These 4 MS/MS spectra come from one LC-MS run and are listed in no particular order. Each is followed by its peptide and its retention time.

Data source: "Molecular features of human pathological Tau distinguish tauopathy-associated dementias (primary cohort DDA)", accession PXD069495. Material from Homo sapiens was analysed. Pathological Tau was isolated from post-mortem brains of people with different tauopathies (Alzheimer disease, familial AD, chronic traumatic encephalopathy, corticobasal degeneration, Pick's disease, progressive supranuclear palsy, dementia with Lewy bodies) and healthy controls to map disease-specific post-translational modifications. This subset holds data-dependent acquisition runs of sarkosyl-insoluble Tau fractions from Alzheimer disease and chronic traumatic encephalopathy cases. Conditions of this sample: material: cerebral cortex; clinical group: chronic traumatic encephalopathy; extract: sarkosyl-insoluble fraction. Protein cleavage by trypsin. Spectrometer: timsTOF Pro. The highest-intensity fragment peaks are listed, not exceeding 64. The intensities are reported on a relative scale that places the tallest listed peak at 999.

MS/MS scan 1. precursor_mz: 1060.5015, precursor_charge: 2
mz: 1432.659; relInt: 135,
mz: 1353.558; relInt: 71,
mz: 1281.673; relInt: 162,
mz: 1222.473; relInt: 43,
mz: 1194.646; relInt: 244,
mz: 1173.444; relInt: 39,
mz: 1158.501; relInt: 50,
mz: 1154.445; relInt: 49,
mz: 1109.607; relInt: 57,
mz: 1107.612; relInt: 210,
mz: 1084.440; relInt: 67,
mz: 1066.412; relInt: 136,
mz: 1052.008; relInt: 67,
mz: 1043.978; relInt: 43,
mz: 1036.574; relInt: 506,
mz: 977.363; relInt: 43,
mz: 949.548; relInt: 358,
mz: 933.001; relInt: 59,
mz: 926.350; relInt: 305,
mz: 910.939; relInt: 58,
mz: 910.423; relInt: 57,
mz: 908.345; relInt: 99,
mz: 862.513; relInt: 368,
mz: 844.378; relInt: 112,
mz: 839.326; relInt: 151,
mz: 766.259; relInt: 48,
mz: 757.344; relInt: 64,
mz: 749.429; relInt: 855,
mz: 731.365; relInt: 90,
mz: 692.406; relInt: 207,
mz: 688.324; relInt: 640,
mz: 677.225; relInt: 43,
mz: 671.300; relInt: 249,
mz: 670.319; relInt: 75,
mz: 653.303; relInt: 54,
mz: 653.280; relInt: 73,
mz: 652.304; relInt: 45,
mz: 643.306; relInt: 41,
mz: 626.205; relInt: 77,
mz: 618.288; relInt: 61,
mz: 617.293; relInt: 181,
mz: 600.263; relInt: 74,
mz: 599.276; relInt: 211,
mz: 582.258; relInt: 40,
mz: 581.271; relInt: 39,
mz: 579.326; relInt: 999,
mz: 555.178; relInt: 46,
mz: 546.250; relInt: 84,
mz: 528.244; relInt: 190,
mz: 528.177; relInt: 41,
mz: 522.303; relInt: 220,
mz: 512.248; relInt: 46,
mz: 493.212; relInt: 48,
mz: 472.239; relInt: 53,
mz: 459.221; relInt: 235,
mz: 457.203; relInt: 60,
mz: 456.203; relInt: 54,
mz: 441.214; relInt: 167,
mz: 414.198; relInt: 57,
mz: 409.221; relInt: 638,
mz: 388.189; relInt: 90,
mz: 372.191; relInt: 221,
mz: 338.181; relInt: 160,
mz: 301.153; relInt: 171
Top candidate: SNVASSAAC(+47.98)SSASSLGLGLAYR
Conf.: probable
Fragment assignments:
mz: 1432.659; relInt: 135; label: y14,
mz: 1353.558; relInt: 71; label: b15-H2O,
mz: 1281.673; relInt: 162; label: y13,
mz: 1222.473; relInt: 43; label: ?,
mz: 1194.646; relInt: 244; label: y12,
mz: 1173.444; relInt: 39; label: ?,
mz: 1158.501; relInt: 50; label: ?,
mz: 1154.445; relInt: 49; label: ?,
mz: 1109.607; relInt: 57; label: ?,
mz: 1107.612; relInt: 210; label: y11,
mz: 1084.440; relInt: 67; label: ?,
mz: 1066.412; relInt: 136; label: b12-H2O,
mz: 1052.008; relInt: 67; label: ?,
mz: 1043.978; relInt: 43; label: ?,
mz: 1036.574; relInt: 506; label: y10,
mz: 977.363; relInt: 43; label: ?,
mz: 949.548; relInt: 358; label: y9,
mz: 933.001; relInt: 59; label: ?,
mz: 926.350; relInt: 305; label: b10,
mz: 910.939; relInt: 58; label: ?,
mz: 910.423; relInt: 57; label: y19^2+,
mz: 908.345; relInt: 99; label: b10-H2O,
mz: 862.513; relInt: 368; label: y8,
mz: 844.378; relInt: 112; label: ?,
mz: 839.326; relInt: 151; label: b9,
mz: 766.259; relInt: 48; label: ?,
mz: 757.344; relInt: 64; label: ?,
mz: 749.429; relInt: 855; label: y7,
mz: 731.365; relInt: 90; label: ?,
mz: 692.406; relInt: 207; label: y6,
mz: 688.324; relInt: 640; label: b8,
mz: 677.225; relInt: 43; label: ?,
mz: 671.300; relInt: 249; label: b8-NH3,
mz: 670.319; relInt: 75; label: b8-H2O,
mz: 653.303; relInt: 54; label: ?,
mz: 653.280; relInt: 73; label: ?,
mz: 652.304; relInt: 45; label: ?,
mz: 643.306; relInt: 41; label: ?,
mz: 626.205; relInt: 77; label: ?,
mz: 618.288; relInt: 61; label: ?,
mz: 617.293; relInt: 181; label: b7,
mz: 600.263; relInt: 74; label: b7-NH3,
mz: 599.276; relInt: 211; label: b7-H2O,
mz: 582.258; relInt: 40; label: ?,
mz: 581.271; relInt: 39; label: ?,
mz: 579.326; relInt: 999; label: y5,
mz: 555.178; relInt: 46; label: ?,
mz: 546.250; relInt: 84; label: b6,
mz: 528.244; relInt: 190; label: b6-H2O,
mz: 528.177; relInt: 41; label: ?,
mz: 522.303; relInt: 220; label: y4,
mz: 512.248; relInt: 46; label: ?,
mz: 493.212; relInt: 48; label: ?,
mz: 472.239; relInt: 53; label: ?,
mz: 459.221; relInt: 235; label: b5,
mz: 457.203; relInt: 60; label: ?,
mz: 456.203; relInt: 54; label: ?,
mz: 441.214; relInt: 167; label: b5-H2O,
mz: 414.198; relInt: 57; label: ?,
mz: 409.221; relInt: 638; label: y3,
mz: 388.189; relInt: 90; label: ?,
mz: 372.191; relInt: 221; label: b4,
mz: 338.181; relInt: 160; label: y2,
mz: 301.153; relInt: 171; label: b3
Recorded at 71.6 min

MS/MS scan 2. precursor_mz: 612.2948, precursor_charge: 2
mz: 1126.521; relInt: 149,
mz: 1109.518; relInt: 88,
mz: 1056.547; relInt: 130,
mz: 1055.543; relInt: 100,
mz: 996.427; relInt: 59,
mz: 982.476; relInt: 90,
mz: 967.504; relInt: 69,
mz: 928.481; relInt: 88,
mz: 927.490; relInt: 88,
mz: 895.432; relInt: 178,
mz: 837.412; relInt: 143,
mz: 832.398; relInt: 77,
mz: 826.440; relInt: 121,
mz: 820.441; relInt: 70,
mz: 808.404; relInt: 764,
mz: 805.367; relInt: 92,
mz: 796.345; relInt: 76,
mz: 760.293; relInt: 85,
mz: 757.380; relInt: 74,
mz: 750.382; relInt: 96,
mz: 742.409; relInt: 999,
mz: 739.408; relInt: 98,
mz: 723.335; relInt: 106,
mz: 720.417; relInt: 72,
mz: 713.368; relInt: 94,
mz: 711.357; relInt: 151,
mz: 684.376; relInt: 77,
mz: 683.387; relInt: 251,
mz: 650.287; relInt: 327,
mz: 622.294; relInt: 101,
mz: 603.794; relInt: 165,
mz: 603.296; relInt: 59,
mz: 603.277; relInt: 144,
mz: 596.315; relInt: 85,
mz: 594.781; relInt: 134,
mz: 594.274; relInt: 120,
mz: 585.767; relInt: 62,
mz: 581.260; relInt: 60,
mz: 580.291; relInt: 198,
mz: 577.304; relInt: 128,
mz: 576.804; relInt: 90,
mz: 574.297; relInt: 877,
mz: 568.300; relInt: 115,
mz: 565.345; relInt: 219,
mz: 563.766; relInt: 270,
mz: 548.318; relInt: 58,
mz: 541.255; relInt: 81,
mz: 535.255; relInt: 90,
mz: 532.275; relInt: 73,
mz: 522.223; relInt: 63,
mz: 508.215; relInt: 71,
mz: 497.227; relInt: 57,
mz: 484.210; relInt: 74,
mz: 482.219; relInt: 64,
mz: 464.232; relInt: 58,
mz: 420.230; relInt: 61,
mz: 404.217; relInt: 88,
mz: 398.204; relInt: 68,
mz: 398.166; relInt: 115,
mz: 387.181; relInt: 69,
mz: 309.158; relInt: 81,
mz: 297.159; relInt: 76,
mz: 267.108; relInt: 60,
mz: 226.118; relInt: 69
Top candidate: PGSSSPHPGTGSR
Conf.: confident
Fragment assignments:
mz: 1126.521; relInt: 149; label: y12,
mz: 1109.518; relInt: 88; label: y12-NH3,
mz: 1056.547; relInt: 130; label: ?,
mz: 1055.543; relInt: 100; label: ?,
mz: 996.427; relInt: 59; label: ?,
mz: 982.476; relInt: 90; label: y10,
mz: 967.504; relInt: 69; label: ?,
mz: 928.481; relInt: 88; label: ?,
mz: 927.490; relInt: 88; label: ?,
mz: 895.432; relInt: 178; label: y9,
mz: 837.412; relInt: 143; label: ?,
mz: 832.398; relInt: 77; label: ?,
mz: 826.440; relInt: 121; label: ?,
mz: 820.441; relInt: 70; label: ?,
mz: 808.404; relInt: 764; label: y8,
mz: 805.367; relInt: 92; label: ?,
mz: 796.345; relInt: 76; label: ?,
mz: 760.293; relInt: 85; label: ?,
mz: 757.380; relInt: 74; label: ?,
mz: 750.382; relInt: 96; label: ?,
mz: 742.409; relInt: 999; label: ?,
mz: 739.408; relInt: 98; label: ?,
mz: 723.335; relInt: 106; label: ?,
mz: 720.417; relInt: 72; label: ?,
mz: 713.368; relInt: 94; label: ?,
mz: 711.357; relInt: 151; label: y7,
mz: 684.376; relInt: 77; label: ?,
mz: 683.387; relInt: 251; label: ?,
mz: 650.287; relInt: 327; label: b7,
mz: 622.294; relInt: 101; label: a7,
mz: 603.794; relInt: 165; label: ?,
mz: 603.296; relInt: 59; label: ?,
mz: 603.277; relInt: 144; label: prec-H2O^2+,
mz: 596.315; relInt: 85; label: ?,
mz: 594.781; relInt: 134; label: ?,
mz: 594.274; relInt: 120; label: ?,
mz: 585.767; relInt: 62; label: ?,
mz: 581.260; relInt: 60; label: ?,
mz: 580.291; relInt: 198; label: ?,
mz: 577.304; relInt: 128; label: ?,
mz: 576.804; relInt: 90; label: ?,
mz: 574.297; relInt: 877; label: y6,
mz: 568.300; relInt: 115; label: ?,
mz: 565.345; relInt: 219; label: ?,
mz: 563.766; relInt: 270; label: y12^2+,
mz: 548.318; relInt: 58; label: ?,
mz: 541.255; relInt: 81; label: ?,
mz: 535.255; relInt: 90; label: y11^2+,
mz: 532.275; relInt: 73; label: ?,
mz: 522.223; relInt: 63; label: ?,
mz: 508.215; relInt: 71; label: ?,
mz: 497.227; relInt: 57; label: ?,
mz: 484.210; relInt: 74; label: ?,
mz: 482.219; relInt: 64; label: ?,
mz: 464.232; relInt: 58; label: ?,
mz: 420.230; relInt: 61; label: ?,
mz: 404.217; relInt: 88; label: ?,
mz: 398.204; relInt: 68; label: ?,
mz: 398.166; relInt: 115; label: b5-H2O,
mz: 387.181; relInt: 69; label: ?,
mz: 309.158; relInt: 81; label: ?,
mz: 297.159; relInt: 76; label: ?,
mz: 267.108; relInt: 60; label: ?,
mz: 226.118; relInt: 69; label: ?
Recorded at 16.2 min

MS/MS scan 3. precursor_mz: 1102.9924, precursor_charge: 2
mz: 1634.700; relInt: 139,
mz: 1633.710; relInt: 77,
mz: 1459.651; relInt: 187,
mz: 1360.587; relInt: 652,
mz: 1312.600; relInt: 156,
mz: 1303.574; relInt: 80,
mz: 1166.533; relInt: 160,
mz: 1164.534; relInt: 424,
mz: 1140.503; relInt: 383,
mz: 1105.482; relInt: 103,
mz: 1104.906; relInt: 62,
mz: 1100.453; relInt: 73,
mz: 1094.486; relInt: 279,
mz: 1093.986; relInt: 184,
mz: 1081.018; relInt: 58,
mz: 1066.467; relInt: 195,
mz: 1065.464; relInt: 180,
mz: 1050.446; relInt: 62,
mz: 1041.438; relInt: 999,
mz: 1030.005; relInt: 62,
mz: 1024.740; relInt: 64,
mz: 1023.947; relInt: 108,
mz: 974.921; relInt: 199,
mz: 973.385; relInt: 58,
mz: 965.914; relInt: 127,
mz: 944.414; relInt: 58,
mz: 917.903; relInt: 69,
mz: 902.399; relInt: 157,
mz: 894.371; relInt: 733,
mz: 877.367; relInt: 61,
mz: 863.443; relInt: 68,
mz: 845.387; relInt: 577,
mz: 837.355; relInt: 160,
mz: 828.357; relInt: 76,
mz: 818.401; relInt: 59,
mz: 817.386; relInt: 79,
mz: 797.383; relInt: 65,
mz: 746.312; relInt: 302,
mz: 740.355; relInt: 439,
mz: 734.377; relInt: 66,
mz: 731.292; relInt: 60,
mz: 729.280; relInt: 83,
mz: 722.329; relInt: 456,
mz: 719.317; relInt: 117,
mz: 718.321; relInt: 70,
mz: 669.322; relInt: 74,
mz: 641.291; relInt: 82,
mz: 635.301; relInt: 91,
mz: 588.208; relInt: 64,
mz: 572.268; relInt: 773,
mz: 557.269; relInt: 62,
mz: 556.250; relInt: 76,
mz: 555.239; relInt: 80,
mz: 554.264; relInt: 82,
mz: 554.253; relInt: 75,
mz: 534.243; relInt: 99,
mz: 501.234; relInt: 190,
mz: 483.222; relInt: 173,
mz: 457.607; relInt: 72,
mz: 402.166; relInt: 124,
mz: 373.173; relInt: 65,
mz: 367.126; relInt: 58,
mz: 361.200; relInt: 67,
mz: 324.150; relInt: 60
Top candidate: SAVDQAC(+71.04)VGYVFGDSTC(+71.04)GQR
Conf.: confident
Fragment assignments:
mz: 1634.700; relInt: 139; label: y14 iso1,
mz: 1633.710; relInt: 77; label: y14,
mz: 1459.651; relInt: 187; label: y13,
mz: 1360.587; relInt: 652; label: y12,
mz: 1312.600; relInt: 156; label: ?,
mz: 1303.574; relInt: 80; label: y11,
mz: 1166.533; relInt: 160; label: ?,
mz: 1164.534; relInt: 424; label: b11,
mz: 1140.503; relInt: 383; label: y10,
mz: 1105.482; relInt: 103; label: ?,
mz: 1104.906; relInt: 62; label: ?,
mz: 1100.453; relInt: 73; label: ?,
mz: 1094.486; relInt: 279; label: prec-NH3^2+,
mz: 1093.986; relInt: 184; label: prec-H2O^2+,
mz: 1081.018; relInt: 58; label: ?,
mz: 1066.467; relInt: 195; label: b10 iso1,
mz: 1065.464; relInt: 180; label: b10,
mz: 1050.446; relInt: 62; label: ?,
mz: 1041.438; relInt: 999; label: y9,
mz: 1030.005; relInt: 62; label: ?,
mz: 1024.740; relInt: 64; label: ?,
mz: 1023.947; relInt: 108; label: y18^2+,
mz: 974.921; relInt: 199; label: ?,
mz: 973.385; relInt: 58; label: ?,
mz: 965.914; relInt: 127; label: y17-NH3^2+,
mz: 944.414; relInt: 58; label: ?,
mz: 917.903; relInt: 69; label: ?,
mz: 902.399; relInt: 157; label: b9,
mz: 894.371; relInt: 733; label: y8,
mz: 877.367; relInt: 61; label: ?,
mz: 863.443; relInt: 68; label: ?,
mz: 845.387; relInt: 577; label: b8,
mz: 837.355; relInt: 160; label: y7,
mz: 828.357; relInt: 76; label: b8-NH3,
mz: 818.401; relInt: 59; label: ?,
mz: 817.386; relInt: 79; label: a8,
mz: 797.383; relInt: 65; label: ?,
mz: 746.312; relInt: 302; label: b7,
mz: 740.355; relInt: 439; label: ?,
mz: 734.377; relInt: 66; label: ?,
mz: 731.292; relInt: 60; label: ?,
mz: 729.280; relInt: 83; label: b7-NH3,
mz: 722.329; relInt: 456; label: y6,
mz: 719.317; relInt: 117; label: ?,
mz: 718.321; relInt: 70; label: a7,
mz: 669.322; relInt: 74; label: ?,
mz: 641.291; relInt: 82; label: ?,
mz: 635.301; relInt: 91; label: y5,
mz: 588.208; relInt: 64; label: ?,
mz: 572.268; relInt: 773; label: b6,
mz: 557.269; relInt: 62; label: ?,
mz: 556.250; relInt: 76; label: ?,
mz: 555.239; relInt: 80; label: b6-NH3,
mz: 554.264; relInt: 82; label: ?,
mz: 554.253; relInt: 75; label: b6-H2O,
mz: 534.243; relInt: 99; label: y4,
mz: 501.234; relInt: 190; label: b5,
mz: 483.222; relInt: 173; label: b5-H2O,
mz: 457.607; relInt: 72; label: ?,
mz: 402.166; relInt: 124; label: ?,
mz: 373.173; relInt: 65; label: b4,
mz: 367.126; relInt: 58; label: ?,
mz: 361.200; relInt: 67; label: ?,
mz: 324.150; relInt: 60; label: ?
Recorded at 59.4 min

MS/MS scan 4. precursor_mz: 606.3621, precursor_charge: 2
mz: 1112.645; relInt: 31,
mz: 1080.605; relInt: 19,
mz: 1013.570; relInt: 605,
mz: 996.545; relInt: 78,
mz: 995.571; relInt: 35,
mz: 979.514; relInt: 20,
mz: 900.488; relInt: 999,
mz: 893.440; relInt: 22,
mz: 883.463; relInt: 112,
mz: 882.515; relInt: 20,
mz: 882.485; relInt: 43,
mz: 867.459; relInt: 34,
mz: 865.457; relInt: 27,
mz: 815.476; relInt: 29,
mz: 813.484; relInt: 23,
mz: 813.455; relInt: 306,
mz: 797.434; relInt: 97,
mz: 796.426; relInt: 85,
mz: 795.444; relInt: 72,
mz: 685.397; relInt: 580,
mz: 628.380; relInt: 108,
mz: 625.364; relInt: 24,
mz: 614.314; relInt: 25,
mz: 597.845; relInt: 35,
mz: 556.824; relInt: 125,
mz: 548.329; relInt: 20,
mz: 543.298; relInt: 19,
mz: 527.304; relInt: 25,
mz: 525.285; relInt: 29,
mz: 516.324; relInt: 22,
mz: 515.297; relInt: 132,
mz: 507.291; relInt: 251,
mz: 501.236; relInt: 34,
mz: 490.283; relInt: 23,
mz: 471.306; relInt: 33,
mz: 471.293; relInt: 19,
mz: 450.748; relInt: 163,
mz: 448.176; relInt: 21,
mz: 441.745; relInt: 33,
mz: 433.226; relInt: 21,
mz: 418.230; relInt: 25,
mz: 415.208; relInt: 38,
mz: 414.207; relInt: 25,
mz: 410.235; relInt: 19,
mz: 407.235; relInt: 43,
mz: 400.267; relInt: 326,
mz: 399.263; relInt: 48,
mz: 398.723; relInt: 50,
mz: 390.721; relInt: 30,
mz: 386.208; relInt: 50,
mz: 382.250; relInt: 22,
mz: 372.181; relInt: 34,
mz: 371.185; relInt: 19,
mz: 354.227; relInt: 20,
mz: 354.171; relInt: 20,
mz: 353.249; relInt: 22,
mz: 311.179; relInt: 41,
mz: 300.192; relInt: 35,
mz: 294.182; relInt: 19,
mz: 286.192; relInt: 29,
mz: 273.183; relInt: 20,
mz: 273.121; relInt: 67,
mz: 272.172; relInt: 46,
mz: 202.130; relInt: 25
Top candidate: VVISQGLDKPR
Conf.: confident
Fragment assignments:
mz: 1112.645; relInt: 31; label: y10,
mz: 1080.605; relInt: 19; label: ?,
mz: 1013.570; relInt: 605; label: y9,
mz: 996.545; relInt: 78; label: y9-NH3,
mz: 995.571; relInt: 35; label: y9-H2O,
mz: 979.514; relInt: 20; label: ?,
mz: 900.488; relInt: 999; label: y8,
mz: 893.440; relInt: 22; label: ?,
mz: 883.463; relInt: 112; label: y8-NH3,
mz: 882.515; relInt: 20; label: ?,
mz: 882.485; relInt: 43; label: y8-H2O,
mz: 867.459; relInt: 34; label: ?,
mz: 865.457; relInt: 27; label: ?,
mz: 815.476; relInt: 29; label: ?,
mz: 813.484; relInt: 23; label: ?,
mz: 813.455; relInt: 306; label: y7,
mz: 797.434; relInt: 97; label: ?,
mz: 796.426; relInt: 85; label: y7-NH3,
mz: 795.444; relInt: 72; label: y7-H2O,
mz: 685.397; relInt: 580; label: y6,
mz: 628.380; relInt: 108; label: y5,
mz: 625.364; relInt: 24; label: ?,
mz: 614.314; relInt: 25; label: ?,
mz: 597.845; relInt: 35; label: prec-NH3^2+,
mz: 556.824; relInt: 125; label: y10^2+,
mz: 548.329; relInt: 20; label: ?,
mz: 543.298; relInt: 19; label: ?,
mz: 527.304; relInt: 25; label: ?,
mz: 525.285; relInt: 29; label: ?,
mz: 516.324; relInt: 22; label: ?,
mz: 515.297; relInt: 132; label: y4,
mz: 507.291; relInt: 251; label: y9^2+,
mz: 501.236; relInt: 34; label: ?,
mz: 490.283; relInt: 23; label: ?,
mz: 471.306; relInt: 33; label: ?,
mz: 471.293; relInt: 19; label: ?,
mz: 450.748; relInt: 163; label: y8^2+,
mz: 448.176; relInt: 21; label: ?,
mz: 441.745; relInt: 33; label: y8-H2O^2+,
mz: 433.226; relInt: 21; label: ?,
mz: 418.230; relInt: 25; label: ?,
mz: 415.208; relInt: 38; label: ?,
mz: 414.207; relInt: 25; label: ?,
mz: 410.235; relInt: 19; label: ?,
mz: 407.235; relInt: 43; label: y7^2+,
mz: 400.267; relInt: 326; label: y3,
mz: 399.263; relInt: 48; label: b4,
mz: 398.723; relInt: 50; label: y7-NH3^2+,
mz: 390.721; relInt: 30; label: ?,
mz: 386.208; relInt: 50; label: ?,
mz: 382.250; relInt: 22; label: ?,
mz: 372.181; relInt: 34; label: ?,
mz: 371.185; relInt: 19; label: ?,
mz: 354.227; relInt: 20; label: ?,
mz: 354.171; relInt: 20; label: ?,
mz: 353.249; relInt: 22; label: ?,
mz: 311.179; relInt: 41; label: ?,
mz: 300.192; relInt: 35; label: internal VIS,
mz: 294.182; relInt: 19; label: ?,
mz: 286.192; relInt: 29; label: ?,
mz: 273.183; relInt: 20; label: ?,
mz: 273.121; relInt: 67; label: internal SQG,
mz: 272.172; relInt: 46; label: y2,
mz: 202.130; relInt: 25; label: ?
Recorded at 24.9 min